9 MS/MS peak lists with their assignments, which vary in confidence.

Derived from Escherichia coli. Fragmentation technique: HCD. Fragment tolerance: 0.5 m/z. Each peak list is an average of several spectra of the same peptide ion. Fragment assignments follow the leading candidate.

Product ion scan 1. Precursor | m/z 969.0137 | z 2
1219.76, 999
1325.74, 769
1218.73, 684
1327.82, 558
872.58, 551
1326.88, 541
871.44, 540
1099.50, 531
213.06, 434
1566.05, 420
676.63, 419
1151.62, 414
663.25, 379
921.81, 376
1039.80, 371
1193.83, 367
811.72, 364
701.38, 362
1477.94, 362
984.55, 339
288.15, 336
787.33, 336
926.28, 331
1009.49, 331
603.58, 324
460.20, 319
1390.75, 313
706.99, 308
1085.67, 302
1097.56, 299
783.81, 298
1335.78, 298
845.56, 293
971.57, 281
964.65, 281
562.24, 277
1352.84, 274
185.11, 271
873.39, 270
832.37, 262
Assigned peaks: 460.20 (b5) | 562.24 (y10++) | 676.63 (y6) | 701.38 (b8-NH3) | 1009.49 (y9) | 1219.76 (y11) | 1390.75 (y13) | 1477.94 (y14)
Best match: GLAFASGNPIYGLILN[Deamidated]GMK 0.50; alternatively GLAFASGN[Deamidated]PIYGLILNGMK 0.40
Protein's organism: Escherichia coli

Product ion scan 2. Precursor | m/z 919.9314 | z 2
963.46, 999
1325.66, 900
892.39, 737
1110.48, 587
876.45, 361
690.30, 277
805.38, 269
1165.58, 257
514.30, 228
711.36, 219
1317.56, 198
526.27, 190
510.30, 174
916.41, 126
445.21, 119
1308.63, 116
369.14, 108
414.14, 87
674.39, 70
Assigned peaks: 445.21 (y4-NH3) | 514.30 (b5) | 690.30 (y6) | 711.36 (b7-H2O) | 805.38 (y7) | 876.45 (b8) | 892.39 (y8) | 963.46 (y9) | 1110.48 (y10) | 1308.63 (y12-NH3) | 1325.66 (y12)
Best match: E[Glu->pyro-Glu]LAAFSQFASDLDDATR 0.90
Backbone bonds with an ion: 6 of 16 | Protein's organism: Escherichia coli | Order taken from the database: E1-F5, S6-Q7, L12-R17

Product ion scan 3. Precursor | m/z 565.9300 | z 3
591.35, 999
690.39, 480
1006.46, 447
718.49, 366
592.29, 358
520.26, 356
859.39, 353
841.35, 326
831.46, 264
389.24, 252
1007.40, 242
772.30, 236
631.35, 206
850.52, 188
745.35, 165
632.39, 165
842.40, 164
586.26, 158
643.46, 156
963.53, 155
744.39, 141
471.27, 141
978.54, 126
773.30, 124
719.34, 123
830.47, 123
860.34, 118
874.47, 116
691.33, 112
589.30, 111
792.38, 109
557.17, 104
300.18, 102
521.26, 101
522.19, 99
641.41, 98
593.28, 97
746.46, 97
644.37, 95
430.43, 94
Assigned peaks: 389.24 (y3) | 430.43 (b8++) | 471.27 (b4) | 520.26 (y4) | 521.26 (y4 13C) | 586.26 (b5) | 591.35 (y5) | 592.29 (y5 13C) | 643.46 (b6) | 690.39 (y6) | 691.33 (y6 13C) | 772.30 (b7) | 773.30 (b7 13C) | 841.35 (b8-H2O) | 842.40 (b8-H2O 13C) | 859.39 (b8) | 860.34 (b8 13C) | 1006.46 (b9) | 1007.40 (b9 13C)
Best match: RANEN[Deamidated]GESFVAMVDR 0.95
Backbone bonds with an ion: 9 of 14 | Protein's organism: Escherichia coli | Order taken from the database: R1-E4, V13-R15

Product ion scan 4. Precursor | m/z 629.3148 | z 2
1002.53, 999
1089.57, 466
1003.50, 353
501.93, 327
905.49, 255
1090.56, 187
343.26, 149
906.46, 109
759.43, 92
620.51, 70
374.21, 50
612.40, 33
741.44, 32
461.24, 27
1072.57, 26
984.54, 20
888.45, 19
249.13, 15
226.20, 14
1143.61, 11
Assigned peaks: 343.26 (y3) | 501.93 (y9++) | 620.51 (precursor-H2O++) | 741.44 (y7-NH3) | 888.45 (y8-NH3) | 905.49 (y8) | 906.46 (y8 13C) | 1002.53 (y9) | 1003.50 (y9 13C) | 1072.57 (y10-NH3) | 1089.57 (y10) | 1090.56 (y10 13C) | 1143.61 (y11-NH3)
Best match: PASPFENTAPAR 0.90
Backbone bonds with an ion: 4 of 11 | Protein's organism: Escherichia coli | Order taken from the database: P1-A2, F5-A9, P10-R12

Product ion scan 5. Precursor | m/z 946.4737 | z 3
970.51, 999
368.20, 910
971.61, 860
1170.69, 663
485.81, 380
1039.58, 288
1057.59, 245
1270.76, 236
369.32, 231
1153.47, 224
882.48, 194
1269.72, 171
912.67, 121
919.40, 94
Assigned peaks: 368.20 (a4) | 485.81 (y8++) | 970.51 (y8) | 1153.47 (y10-NH3 or b23-NH3++) | 1170.69 (y10) | 1269.72 (y11)
Best match: Q[Gln->pyro-Glu]ANVSQPDTPFGGGQTVVTPQTQIDLR 0.60

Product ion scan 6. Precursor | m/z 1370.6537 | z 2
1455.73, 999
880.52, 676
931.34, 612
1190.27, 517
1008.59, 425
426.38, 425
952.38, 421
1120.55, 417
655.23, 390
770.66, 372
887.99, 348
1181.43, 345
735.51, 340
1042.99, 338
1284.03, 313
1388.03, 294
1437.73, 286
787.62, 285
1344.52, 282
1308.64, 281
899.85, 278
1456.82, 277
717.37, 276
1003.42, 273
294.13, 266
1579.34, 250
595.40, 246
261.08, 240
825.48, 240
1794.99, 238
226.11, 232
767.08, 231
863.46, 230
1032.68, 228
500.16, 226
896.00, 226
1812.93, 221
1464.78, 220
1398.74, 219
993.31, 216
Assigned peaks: 261.08 (b2) | 717.37 (y6) | 787.62 (b7) | 863.46 (y7-NH3) | 880.52 (y7) | 1008.59 (y8) | 1190.27 (y20++) | 1308.64 (y10) | 1437.73 (y11-H2O) | 1455.73 (y11) | 1456.82 (y11 13C)
Best match: FITPDNVQN[Deamidated]GVVFWNQYEDALNR 0.85
Backbone bonds with an ion: 8 of 22 | Protein's organism: Escherichia coli | Order taken from the database: F1-I2, P4-V7, Q8-V12, W14-N15, E18-R23

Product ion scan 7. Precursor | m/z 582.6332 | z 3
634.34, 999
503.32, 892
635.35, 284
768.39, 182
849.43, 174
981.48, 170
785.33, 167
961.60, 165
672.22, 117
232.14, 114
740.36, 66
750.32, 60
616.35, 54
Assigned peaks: 232.14 (y2) | 503.32 (y5) | 616.35 (y6-H2O) | 634.34 (y6) | 635.35 (y6 13C) | 672.22 (b8) | 768.39 (b9-NH3) | 785.33 (b9) | 961.60 (y9) | 981.48 (b11-H2O)
Best match: ADNAGEGGILTLMSLAGR 0.90
Backbone bonds with an ion: 5 of 17 | Protein's organism: Escherichia coli | Order taken from the database: A1-G8, L10-L12, S14-A16, G17-R18

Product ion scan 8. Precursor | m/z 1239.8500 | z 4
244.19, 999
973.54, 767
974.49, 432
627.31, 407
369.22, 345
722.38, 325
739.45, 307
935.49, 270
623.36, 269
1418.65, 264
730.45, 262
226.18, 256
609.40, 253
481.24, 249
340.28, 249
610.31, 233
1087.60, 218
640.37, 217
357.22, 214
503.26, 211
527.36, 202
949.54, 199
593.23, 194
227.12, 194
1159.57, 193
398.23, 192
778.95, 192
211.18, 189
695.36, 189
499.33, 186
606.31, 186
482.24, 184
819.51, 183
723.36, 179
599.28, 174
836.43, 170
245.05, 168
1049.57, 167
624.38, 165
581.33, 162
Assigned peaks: 226.18 (y2-H2O) | 244.19 (y2) | 340.28 (y3-NH3) | 357.22 (y3) | 398.23 (b4) | 623.36 (b6-NH3) | 640.37 (b6) | 722.38 (b7-NH3) | 723.36 (b7-NH3 13C) | 739.45 (b7) | 819.51 (y7) | 935.49 (b9-H2O) | 973.54 (y9) | 974.49 (y9 13C) | 1049.57 (b10-NH3) | 1087.60 (y10) | 1418.65 (y13)
Best match: LVGQNQVITIPEGN[Deamidated]TQPLEYFAAEYQMGLSNMMEANPGVDTFLPK 0.30; alternatively LVGQNQVITIPEGNTQPLEYFAAEYQMGLSN[Deamidated]MMEANPGVDTFLPK 0.25; alternatively LVGQNQVITIPEGNTQPLEYFAAEYQMGLSNMMEAN[Deamidated]PGVDTFLPK 0.05

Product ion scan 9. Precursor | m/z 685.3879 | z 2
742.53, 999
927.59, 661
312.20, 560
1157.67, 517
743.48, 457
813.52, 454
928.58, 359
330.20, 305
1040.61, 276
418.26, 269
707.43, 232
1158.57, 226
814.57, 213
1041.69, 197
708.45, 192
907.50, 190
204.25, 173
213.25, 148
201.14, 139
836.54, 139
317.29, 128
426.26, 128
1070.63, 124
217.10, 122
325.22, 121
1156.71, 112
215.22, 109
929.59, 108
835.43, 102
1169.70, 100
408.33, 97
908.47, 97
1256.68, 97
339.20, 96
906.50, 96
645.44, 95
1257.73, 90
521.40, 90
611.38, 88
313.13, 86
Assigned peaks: 201.14 (b2) | 204.25 (y2) | 312.20 (b3-H2O) | 317.29 (y3) | 330.20 (b3) | 418.26 (y4) | 426.26 (b4-NH3) | 611.38 (b6-NH3) | 645.44 (y6) | 707.43 (b7-H2O) | 742.53 (y7) | 743.48 (y7 13C) | 813.52 (y8) | 814.57 (y8 13C) | 927.59 (y9) | 928.58 (y9 13C) | 1040.61 (y10) | 1041.69 (y10 13C) | 1169.70 (y11) | 1256.68 (y12) | 1257.73 (y12 13C)
Best match: LSELNAPNITLGK 0.99
Backbone bonds with an ion: 10 of 12 | Protein's organism: Escherichia coli | Order taken from the database: N8-I9, G12-K13